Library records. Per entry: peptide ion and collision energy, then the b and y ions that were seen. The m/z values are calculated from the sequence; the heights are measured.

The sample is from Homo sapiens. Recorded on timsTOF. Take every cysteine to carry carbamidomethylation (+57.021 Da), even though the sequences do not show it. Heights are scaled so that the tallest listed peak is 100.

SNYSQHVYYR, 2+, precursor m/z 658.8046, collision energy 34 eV
202.08 50 b2
365.15 71 b3
452.18 57 b4
501.25 77 y3
600.31 80 y4
717.30 34 b6
737.37 20 y5
816.36 52 b7
865.43 55 y6
952.46 100 y7
979.43 52 b8
1115.53 22 y8

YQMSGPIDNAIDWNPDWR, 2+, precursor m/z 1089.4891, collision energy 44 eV
292.13 75 b2
361.20 31 y2
510.20 100 b4
567.22 66 b5
573.28 99 y4
687.32 39 y5
873.40 26 y6
892.39 41 b8
988.43 43 y7
1077.47 28 b10
1101.51 43 y8
1190.55 35 b11
1286.59 57 y10
1401.62 30 y11
1605.70 20 b14

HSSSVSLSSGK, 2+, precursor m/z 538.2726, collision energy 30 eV
225.10 62 b2
291.17 70 y3
378.20 55 y4
399.16 70 b4
491.28 52 y5
578.31 44 y6
585.26 71 b6
698.35 63 b7
764.41 92 y8
785.38 56 b8
851.45 100 y9
872.41 63 b9
929.43 42 b10
938.48 70 y10

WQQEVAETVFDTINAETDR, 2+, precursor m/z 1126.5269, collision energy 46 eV
315.15 77 b2
391.19 37 y3
443.20 43 b3
520.24 88 y4
572.25 44 b4
591.27 37 y5
671.31 91 b5
705.32 54 y6
742.35 48 b6
818.40 58 y7
871.39 100 b7
919.45 90 y8
972.44 49 b8
1034.47 81 y9
1071.51 96 b9
1181.54 71 y10
1218.58 57 b10
1280.61 39 y11
1381.66 75 y12
1510.70 46 y13
1581.74 84 y14

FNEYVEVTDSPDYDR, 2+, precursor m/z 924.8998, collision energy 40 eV
262.12 54 b2
290.15 31 y2
391.16 53 b3
554.22 41 b4
653.29 41 b5
665.29 100 y5
752.32 27 y6
782.34 34 b6
867.35 36 y7
881.40 20 b7
968.40 47 y8
1067.46 47 y9
1196.51 42 y10
1295.57 25 y11
1587.68 34 y13

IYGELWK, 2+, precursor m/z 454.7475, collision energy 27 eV
277.15 26 b2
333.19 20 y2
446.28 19 y3
575.32 13 y4
632.34 100 y5
762.38 15 b6
795.40 51 y6

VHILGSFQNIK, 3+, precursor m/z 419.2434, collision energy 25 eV
237.13 52 b2
260.20 31 y2
325.19 100 y5++
350.22 59 b3
374.24 44 y3
463.30 49 b4
502.30 67 y4
520.32 56 b5
607.36 53 b6
649.37 71 y5
736.40 59 y6
754.42 19 b7
793.42 19 y7
882.48 41 b8
906.50 22 y8

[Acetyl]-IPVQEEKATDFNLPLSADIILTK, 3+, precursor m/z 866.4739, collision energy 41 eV
248.16 14 y2
361.24 33 y3
474.33 21 y4
535.83 36 y10++
587.41 34 y5
592.37 24 y11++
702.44 13 y6
773.48 16 y7
830.96 33 y15++
860.51 7 y8
866.46 19 b7
866.48 24 y16++
973.59 22 y9
1038.55 22 b9
1070.65 100 y10
1123.60 8 y20++
1183.73 20 y11
1297.77 28 y12

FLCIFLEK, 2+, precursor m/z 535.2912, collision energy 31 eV
261.16 13 b2
276.16 10 y2
389.24 20 y3
421.19 46 b3
534.27 23 b4
536.31 42 y4
649.39 39 y5
681.34 6 b5
794.43 5 b6
809.42 100 y6
922.51 17 y7
923.47 2 b7